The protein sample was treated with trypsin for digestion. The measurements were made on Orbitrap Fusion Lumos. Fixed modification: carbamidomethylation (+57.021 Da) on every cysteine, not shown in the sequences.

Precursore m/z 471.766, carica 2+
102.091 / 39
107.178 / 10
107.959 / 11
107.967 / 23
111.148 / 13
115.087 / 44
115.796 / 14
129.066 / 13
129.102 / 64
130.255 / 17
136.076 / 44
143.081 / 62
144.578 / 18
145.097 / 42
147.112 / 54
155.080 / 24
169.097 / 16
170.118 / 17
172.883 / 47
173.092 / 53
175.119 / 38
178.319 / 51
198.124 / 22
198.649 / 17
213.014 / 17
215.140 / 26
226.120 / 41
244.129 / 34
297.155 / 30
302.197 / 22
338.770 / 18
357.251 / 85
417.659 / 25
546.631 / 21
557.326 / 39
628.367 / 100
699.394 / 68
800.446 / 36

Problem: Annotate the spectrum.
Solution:
147.112,y1
357.251,y3
557.326,y5
628.367,y6
699.394,y7
800.446,y8
143.081,b2
244.129,b3
129.102,y1-H2O
226.120,b3-H2O
297.155,b4-H2O
115.087,a2
145.097,internal AT-CO
155.080,internal AT-H2O
173.092,internal AT

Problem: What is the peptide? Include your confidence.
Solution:
#1 AATAAAEPIK (99%)

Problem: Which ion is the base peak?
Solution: Ion y6 is the peak at m/z 628.367: the last 6 residues (AAEPIK), charge 1+.